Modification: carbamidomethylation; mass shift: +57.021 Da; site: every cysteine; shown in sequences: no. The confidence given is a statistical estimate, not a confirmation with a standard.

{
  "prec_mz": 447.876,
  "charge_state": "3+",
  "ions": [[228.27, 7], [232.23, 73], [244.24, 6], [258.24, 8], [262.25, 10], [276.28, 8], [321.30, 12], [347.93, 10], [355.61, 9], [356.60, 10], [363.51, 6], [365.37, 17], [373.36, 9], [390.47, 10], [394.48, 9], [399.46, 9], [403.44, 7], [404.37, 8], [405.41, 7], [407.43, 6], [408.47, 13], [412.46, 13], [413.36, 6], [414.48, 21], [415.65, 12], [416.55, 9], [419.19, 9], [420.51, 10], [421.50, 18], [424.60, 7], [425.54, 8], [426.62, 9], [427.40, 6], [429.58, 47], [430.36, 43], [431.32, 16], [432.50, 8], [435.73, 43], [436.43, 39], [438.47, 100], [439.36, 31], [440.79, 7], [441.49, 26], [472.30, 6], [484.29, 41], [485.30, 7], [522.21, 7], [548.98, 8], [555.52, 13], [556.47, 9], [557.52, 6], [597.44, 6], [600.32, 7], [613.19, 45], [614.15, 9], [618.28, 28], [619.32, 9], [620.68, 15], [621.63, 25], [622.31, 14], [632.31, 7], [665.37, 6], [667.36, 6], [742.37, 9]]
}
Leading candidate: VKEDQEEYSSK [near certain]
Modifications: none
Formula: C56H88N14O24
Theoretical neutral mass: 1340.6096 Da
Bonds covered: 6 of 10
Assigned peaks: 429.58 = b7(2+); 613.19 = y5; 435.73 = y7(2+); 484.29 = y4; 365.37 = b6(2+); 321.30 = y3; 614.15 = y5 13C; 742.37 = y6; 600.32 = b5; 485.30 = y4 13C; 228.27 = b2; 472.30 = b4

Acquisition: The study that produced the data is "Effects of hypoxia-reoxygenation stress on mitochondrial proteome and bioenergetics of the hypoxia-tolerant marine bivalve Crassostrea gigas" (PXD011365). Species sampled: Magallana gigas. The sample: material: gill mitochondria; extract: phosphoprotein-enriched mitochondrial proteins. Protease for the digest: trypsin. Fragment tolerance: 0.5 m/z.